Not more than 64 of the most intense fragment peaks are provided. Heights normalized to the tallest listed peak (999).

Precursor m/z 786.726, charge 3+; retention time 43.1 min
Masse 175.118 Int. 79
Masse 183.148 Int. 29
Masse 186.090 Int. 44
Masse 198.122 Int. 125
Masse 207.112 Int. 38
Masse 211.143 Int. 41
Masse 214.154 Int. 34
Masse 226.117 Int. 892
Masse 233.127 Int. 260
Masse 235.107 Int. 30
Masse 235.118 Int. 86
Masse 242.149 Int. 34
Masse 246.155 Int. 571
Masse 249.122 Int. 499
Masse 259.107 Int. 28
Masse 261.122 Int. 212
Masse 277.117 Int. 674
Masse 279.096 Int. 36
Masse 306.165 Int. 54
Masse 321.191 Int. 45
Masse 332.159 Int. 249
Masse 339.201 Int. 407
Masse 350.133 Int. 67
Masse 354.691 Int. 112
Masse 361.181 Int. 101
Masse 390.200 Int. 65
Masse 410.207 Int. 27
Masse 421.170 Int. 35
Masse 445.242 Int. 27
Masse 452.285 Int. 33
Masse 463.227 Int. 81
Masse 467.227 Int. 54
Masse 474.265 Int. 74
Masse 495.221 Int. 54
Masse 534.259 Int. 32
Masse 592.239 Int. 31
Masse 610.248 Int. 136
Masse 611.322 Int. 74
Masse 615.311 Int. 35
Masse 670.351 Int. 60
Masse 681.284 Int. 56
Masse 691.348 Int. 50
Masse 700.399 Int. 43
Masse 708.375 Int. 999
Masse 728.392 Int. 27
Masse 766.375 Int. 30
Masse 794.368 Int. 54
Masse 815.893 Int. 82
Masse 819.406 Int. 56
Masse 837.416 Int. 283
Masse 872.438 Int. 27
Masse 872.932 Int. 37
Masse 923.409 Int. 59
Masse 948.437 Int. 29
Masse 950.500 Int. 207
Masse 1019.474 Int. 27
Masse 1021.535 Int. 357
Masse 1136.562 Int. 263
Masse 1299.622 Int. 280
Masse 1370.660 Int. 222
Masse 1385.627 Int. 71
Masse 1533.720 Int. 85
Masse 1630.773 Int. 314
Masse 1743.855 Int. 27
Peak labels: y1 = 175.118, int LP-28 = 183.148, int PQ-28 = 198.122, int YA-28 = 207.112, int LP = 211.143, int QL-28 = 214.154, int PQ = 226.117, int PY-28 = 233.127, int YA = 235.107, int PH = 235.118, int QL = 242.149, y2 = 246.155, a2 = 249.122, b2-18 = 259.107, int PY = 261.122, b2 = 277.117, int YD = 279.096, y5^2 = 306.165, int PYA = 332.159, int LPQ = 339.201, int AYD = 350.133, y6^2 = 354.691, y3 = 361.181, b3 = 390.200, y7-18^2 = 410.207, int AYDA = 421.170, int LPYA = 445.242, int LPQL = 452.285, int PHID = 463.227, y4 = 474.265, int PYAY = 495.221, int PYAYD = 610.248, y5 = 611.322, b5 = 615.311, int PQLPYA = 670.351, int PYAYDA = 681.284, y6-17 = 691.348, a6 = 700.399, y6 = 708.375, b6 = 728.392, y14^2 = 815.893, y7-18 = 819.406, y7 = 837.416, y15^2 = 872.438, y15^2 isotope = 872.932, y8 = 950.500, y9 = 1021.535, y10 = 1136.562, y11 = 1299.622, y12 = 1370.660, y13 = 1533.720, y14 = 1630.773, y15 = 1743.855
Proposed peptide: FELPQLPYAYDALEPHIDAR
Confidence: 0.99
Other contenders: none
PTMs: none; Molecular formula: C110H160N26O32; Calculated monoisotopic mass: 2357.1692 Da; Matched intensity: 95%; Bond coverage: 17 of 19; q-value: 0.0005; From protein: Superoxide dismutase (Fjoh_1129, A5FKV6); Residues: 3-22; Neutral mass: 2357.156 Da; Order not fixed by the main ion series: F1-E2, P4-Q5

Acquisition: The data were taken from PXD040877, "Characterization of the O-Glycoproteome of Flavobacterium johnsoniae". The sample was prepared from Flavobacterium johnsoniae UW101. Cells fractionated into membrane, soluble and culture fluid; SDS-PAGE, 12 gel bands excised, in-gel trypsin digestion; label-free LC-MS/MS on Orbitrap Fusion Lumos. Sample conditions: strain: UW101; material: soluble fraction; extract: SDS-PAGE gel bands, trypsin digest. The proteins had been digested by trypsin. Spectrometer: Orbitrap Fusion Lumos.